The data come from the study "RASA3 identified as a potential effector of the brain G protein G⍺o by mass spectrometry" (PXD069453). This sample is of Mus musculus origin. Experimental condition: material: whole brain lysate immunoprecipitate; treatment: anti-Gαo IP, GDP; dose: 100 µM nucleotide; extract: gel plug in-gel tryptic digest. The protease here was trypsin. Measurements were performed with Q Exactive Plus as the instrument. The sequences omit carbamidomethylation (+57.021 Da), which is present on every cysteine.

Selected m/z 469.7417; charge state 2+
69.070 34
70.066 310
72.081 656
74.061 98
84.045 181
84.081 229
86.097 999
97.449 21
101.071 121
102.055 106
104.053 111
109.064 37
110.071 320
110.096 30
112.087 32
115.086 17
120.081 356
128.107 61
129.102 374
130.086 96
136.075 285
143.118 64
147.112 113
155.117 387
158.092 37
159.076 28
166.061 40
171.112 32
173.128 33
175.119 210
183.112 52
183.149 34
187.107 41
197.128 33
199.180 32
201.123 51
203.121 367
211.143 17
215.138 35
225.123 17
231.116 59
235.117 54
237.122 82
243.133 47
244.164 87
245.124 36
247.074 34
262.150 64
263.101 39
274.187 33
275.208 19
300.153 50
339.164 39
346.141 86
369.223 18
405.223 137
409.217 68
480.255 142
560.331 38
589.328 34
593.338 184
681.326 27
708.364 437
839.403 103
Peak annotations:
175.119	y1 +R
262.150	y2 +S
409.217	y3 +F
480.255	y4 +A
593.338	y5 +L
708.364	y6 +D
839.403	y7 +M
231.116	b2 +VM
346.141	b3 +D
158.092	y1-NH3
245.124	y2-NH3
203.121	a2
247.074	internal MD
300.153	internal DLA
72.081	V immonium
86.097	L/I immonium
104.053	M immonium
112.087	R-NH3 immonium
120.081	F immonium
Ranking: {"VMDLAFSR": "very strong"}
Formula: C41H67N11O12S; Calculated mass: 937.4691 Da; Mass error: -0.3 ppm; Bond coverage: 7 of 7; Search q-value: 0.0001; Protein: Cholesterol 24-hydroxylase (Cyp46a1, Q9WVK8); Location: 140-147; Species: Mus musculus; Observed mass: 937.469 Da; Order not fixed by the main ion series: none